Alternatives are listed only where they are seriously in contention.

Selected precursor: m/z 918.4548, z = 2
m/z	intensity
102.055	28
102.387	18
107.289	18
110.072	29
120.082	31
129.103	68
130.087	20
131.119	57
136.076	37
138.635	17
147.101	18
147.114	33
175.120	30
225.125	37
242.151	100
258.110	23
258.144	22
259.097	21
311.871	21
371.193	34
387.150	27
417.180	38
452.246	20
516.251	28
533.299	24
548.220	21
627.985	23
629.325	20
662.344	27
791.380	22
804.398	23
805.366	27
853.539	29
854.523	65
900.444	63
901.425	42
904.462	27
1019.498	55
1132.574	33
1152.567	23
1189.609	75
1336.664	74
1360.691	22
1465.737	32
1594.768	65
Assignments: 102.06 -> immonium E; 120.08 -> immonium F; 129.10 -> y1-18; 130.09 -> y1-17; 147.11 -> y1; 225.13 -> b2-17; 242.15 -> b2; 258.11 -> internal QE; 258.14 -> y2-18; 259.10 -> internal EE; 371.19 -> b3; 533.30 -> y4; 662.34 -> y5; 791.38 -> y6; 904.46 -> y7; 1019.50 -> y8; 1132.57 -> y9; 1189.61 -> y10; 1336.66 -> y11; 1465.74 -> y12; 1594.77 -> y13
ID: IQEEFGLDLEEEKEK
Probability correct: 99%
Modifications: none
Molecular formula: C80H126N18O31
Calculated monoisotopic mass: 1834.8836 Da
Precursor error: +6.2 ppm
Matched intensity: 54%
Protein: Protein PET100, mitochondrial (PET100, P38958)
Residues: 87-101
Taxon: Saccharomyces cerevisiae
Precursor neutral mass: 1834.895 Da

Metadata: The biological material was derived from Saccharomyces cerevisiae. Experimental condition: material: mitochondria; genotype: fmp40 deletion; method: Orbitrap Exploris 480, DDA positive mode. Cleavage enzyme: trypsin. Peptides were fragmented with HCD.